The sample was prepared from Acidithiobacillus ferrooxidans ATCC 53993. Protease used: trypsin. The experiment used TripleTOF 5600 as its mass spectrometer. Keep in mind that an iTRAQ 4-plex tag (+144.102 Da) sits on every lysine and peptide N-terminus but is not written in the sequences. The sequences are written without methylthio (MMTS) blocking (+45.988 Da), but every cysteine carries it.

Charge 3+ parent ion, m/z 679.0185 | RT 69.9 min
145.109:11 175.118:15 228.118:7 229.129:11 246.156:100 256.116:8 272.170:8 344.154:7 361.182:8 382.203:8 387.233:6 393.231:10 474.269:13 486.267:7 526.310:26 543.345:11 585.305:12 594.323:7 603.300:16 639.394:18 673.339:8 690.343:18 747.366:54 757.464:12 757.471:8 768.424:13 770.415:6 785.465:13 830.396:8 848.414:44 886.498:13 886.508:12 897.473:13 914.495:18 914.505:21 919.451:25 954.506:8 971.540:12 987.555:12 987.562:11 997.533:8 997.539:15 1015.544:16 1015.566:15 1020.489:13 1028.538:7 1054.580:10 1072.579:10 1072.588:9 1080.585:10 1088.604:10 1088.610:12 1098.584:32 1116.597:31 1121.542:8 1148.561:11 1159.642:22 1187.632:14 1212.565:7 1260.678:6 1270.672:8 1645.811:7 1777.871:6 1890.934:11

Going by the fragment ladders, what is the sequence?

Precursor neutral mass is 2034.034 Da (m/z 679.0185, charge state 3+).

The y ions, taken from the C-terminus, build up from water plus a proton (19.018):
y1 175.118: +156.100 = R
y2 246.156: +71.038 = A
y3 361.182: +115.026 = D
y4 474.269: +113.087 = L/I
y5 603.300: +129.031 = E
y6 690.343: +87.043 = S
y7 747.366: +57.023 = G
y8 848.414: +101.048 = T
y9 919.451: +71.037 = A
y10 1020.489: +101.038 = T
y11 1121.542: +101.053 = T
y? 1777.871: +656.329 = an unassigned stretch
MH+ minus the last y ion: 257.17 = L/I with the terminal +144.10

Take a proton (1.007) as the start and read the b series from the N-terminus:
b2 387.233: +386.226 = a gap, perhaps E + L/I, after taking off the terminal +144.10
b3 543.345: +156.112 = R
b5 785.465: +242.120 = a gap, perhaps E + L/I, or N + Q
b6 914.505: +129.040 = E
b7 1015.544: +101.039 = T
b8 1116.597: +101.053 = T
b9 1187.632: +71.035 = A

The complement of y 1777.871 lies 129.06 from b 387.233: E

So far the sequence reads LER<242.120>ETTATGSELDAR, with masses in place of the unread parts. L stands for leucine or isoleucine, which have the same mass.

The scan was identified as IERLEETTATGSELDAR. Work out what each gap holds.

LE weighs 242.127, for the gap of 242.120.
Total: 2034.035 Da calculated, 2034.034 Da from the precursor.

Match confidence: 99%
Fragment matches: 175.118 is y1, 246.156 is y2, 361.182 is y3, 474.269 is y4, 603.300 is y5, 690.343 is y6, 747.366 is y7, 848.414 is y8, 919.451 is y9, 1020.489 is y10, 1121.542 is y11, 1777.871 is y16, 387.233 is b2, 543.345 is b3, 272.170 is b3²⁺, 785.465 is b5, 393.231 is b5²⁺, 914.505 is b6, 1015.544 is b7, 1116.597 is b8, 1187.632 is b9, 594.323 is b9²⁺, 229.129 is y2-NH3, 344.154 is y3-NH3, 585.305 is y5-H2O, 830.396 is y8-H2O, 526.310 is b3-NH3, 639.394 is b4-NH3, 768.424 is b5-NH3, 897.473 is b6-NH3, 997.539 is b7-H2O, 1098.584 is b8-H2O, 1270.672 is b10-H2O, 757.471 is a5, 886.508 is a6, 987.555 is a7, 1088.604 is a8, 1159.642 is a9, 673.339 is prec-NH3³⁺, 145.109 is tag ion